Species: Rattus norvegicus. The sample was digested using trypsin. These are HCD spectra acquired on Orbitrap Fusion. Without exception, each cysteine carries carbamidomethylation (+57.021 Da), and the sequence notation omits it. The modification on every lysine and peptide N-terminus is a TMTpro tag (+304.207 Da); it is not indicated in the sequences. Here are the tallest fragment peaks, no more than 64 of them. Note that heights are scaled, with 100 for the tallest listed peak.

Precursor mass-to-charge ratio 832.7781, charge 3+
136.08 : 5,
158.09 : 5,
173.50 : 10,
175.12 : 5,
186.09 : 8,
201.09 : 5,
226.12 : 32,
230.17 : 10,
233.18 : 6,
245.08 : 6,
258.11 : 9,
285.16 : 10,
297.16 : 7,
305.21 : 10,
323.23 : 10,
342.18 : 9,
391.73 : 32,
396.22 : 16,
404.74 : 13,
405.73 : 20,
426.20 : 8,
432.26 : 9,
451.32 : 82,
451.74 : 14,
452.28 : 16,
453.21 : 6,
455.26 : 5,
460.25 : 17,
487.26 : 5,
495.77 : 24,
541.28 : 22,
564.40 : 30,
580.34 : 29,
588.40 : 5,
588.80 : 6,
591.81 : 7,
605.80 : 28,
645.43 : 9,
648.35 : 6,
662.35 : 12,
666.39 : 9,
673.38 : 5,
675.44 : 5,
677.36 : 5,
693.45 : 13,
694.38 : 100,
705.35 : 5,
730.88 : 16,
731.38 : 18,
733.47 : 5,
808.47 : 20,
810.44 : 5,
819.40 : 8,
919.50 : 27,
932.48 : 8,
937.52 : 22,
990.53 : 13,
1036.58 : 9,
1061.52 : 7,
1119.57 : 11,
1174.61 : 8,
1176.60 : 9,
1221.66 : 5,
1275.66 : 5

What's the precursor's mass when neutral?
First m/z − 1.00728, then × 3: 2495.312 Da.

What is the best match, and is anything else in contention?
FQNPQAEGVNAVEDEIK
How sure: 0.99

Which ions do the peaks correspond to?
* 158.09 = internal NA-CO
* 186.09 = internal NA
* 201.09 = internal AE
* 226.12 = internal PQ
* 245.08 = internal ED
* 258.11 = internal AEG
* 285.16 = internal VNA
* 297.16 = internal PQA
* 305.21 = cleaved tag
* 342.18 = internal GVNA
* 396.22 = y4-NH3²⁺
* 426.20 = internal PQAE
* 451.32 = y1
* 452.28 = b1
* 460.25 = y5-H2O²⁺
* 564.40 = y2
* 580.34 = b2
* 666.39 = a3
* 675.44 = y3-H2O
* 677.36 = b3-NH3
* 693.45 = y3
* 694.38 = b3
* 808.47 = y4
* 919.50 = b5
* 937.52 = y5
* 990.53 = b6
* 1036.58 = y6
* 1119.57 = b7
* 1176.60 = b8
* 1221.66 = y8
* 1275.66 = b9

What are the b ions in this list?
b1, b2, b3, b5, b6, b7, b8 and b9.

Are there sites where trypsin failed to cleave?
No, none.

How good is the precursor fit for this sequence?
The calculated m/z is 832.7790, so the error is -1.1 ppm.

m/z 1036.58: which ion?
Peak at m/z 1036.58, assigned y6: the last 6 residues (VEDEIK), charge 1+.